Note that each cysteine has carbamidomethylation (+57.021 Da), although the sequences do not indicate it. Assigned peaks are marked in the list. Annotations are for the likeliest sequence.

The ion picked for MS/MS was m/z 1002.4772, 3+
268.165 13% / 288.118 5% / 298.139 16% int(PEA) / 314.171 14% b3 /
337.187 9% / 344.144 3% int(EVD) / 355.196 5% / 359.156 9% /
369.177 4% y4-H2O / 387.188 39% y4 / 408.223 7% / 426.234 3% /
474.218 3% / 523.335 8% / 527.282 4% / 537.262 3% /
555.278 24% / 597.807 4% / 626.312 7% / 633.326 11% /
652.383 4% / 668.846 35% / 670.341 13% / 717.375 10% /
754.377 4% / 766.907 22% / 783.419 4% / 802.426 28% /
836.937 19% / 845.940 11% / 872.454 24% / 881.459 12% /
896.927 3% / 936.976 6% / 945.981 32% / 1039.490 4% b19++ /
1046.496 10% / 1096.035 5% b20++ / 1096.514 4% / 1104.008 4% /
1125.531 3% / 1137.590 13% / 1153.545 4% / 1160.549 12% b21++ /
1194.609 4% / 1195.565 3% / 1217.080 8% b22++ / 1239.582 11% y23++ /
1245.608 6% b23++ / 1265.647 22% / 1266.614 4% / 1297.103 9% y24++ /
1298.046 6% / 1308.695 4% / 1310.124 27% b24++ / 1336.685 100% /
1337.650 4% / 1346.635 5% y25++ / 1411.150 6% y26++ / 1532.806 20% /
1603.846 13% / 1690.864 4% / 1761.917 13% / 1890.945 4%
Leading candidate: AIEVDPTEAEAHRDAALCQLELGEPEAA (prob. 90%)
Modifications: only the fixed ones; Formula: C126H201N35O48S; Backbone bonds with an ion: 10 of 27; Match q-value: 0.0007; Termini: one end was not made by the enzyme

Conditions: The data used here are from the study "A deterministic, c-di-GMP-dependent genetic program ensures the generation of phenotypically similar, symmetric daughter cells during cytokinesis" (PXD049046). This sample is of Myxococcus xanthus origin. Recorded for this sample: material: cells; treatment: biotin 100 µM and cephalexin 35 µg/ml; time: 4 h; medium: 1% CTT liquid medium; extract: streptavidin enrichment of biotinylated proteins, on-bead tryptic digest. Proteins were cut into peptides with trypsin. Instrument: Orbitrap Exploris 480 (fragmentation by HCD).